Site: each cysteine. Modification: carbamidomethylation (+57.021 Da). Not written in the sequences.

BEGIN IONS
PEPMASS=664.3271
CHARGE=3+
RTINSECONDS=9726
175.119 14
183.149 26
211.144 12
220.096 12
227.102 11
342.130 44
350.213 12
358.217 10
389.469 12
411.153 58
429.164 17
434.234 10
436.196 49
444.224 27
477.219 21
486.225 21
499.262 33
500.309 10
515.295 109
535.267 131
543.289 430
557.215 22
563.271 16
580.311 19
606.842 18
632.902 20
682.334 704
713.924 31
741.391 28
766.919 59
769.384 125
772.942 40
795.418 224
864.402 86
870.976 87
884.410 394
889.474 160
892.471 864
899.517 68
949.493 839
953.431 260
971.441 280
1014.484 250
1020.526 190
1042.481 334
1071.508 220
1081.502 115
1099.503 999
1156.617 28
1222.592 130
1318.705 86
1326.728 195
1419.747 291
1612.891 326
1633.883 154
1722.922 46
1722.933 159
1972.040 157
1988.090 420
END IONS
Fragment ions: [(175.12, "y1"), (436.20, "y3"), (535.27, "y4"), (682.33, "y5"), (795.42, "y6"), (892.47, "y7"), (949.49, "y8"), (1020.53, "y9"), (1222.59, "y11"), (444.22, "b4"), (543.29, "b5"), (769.38, "b7"), (884.41, "b8"), (971.44, "b9"), (486.23, "b9^2"), (1042.48, "b10"), (1099.50, "b11"), (953.43, "b9-H2O"), (477.22, "b9-H2O^2"), (515.30, "a5"), (741.39, "a7"), (1014.48, "a10"), (1071.51, "a11"), (183.15, "int(PI-CO)"), (211.14, "int(PI)"), (227.10, "int(PE)"), (342.13, "int(PED)"), (429.16, "int(PEDS)")]
Candidate sequences: {"RGETVPEDSAGPIFVCTR": 0.99}
Formula: C84H135N25O29S
Backbone bonds with an ion: 12 of 17
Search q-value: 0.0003
From protein: Uncharacterized protein (LOC112287209, A0A2K1LBN7)
Organism: Physcomitrium patens
Observed mass: 1989.959 Da
Residues whose order the peaks leave open: R1-T4, P6-E7, C16-T17

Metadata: Organism: Physcomitrium patens. For digestion, trypsin was used. MS/MS acquired on LTQ Orbitrap Velos.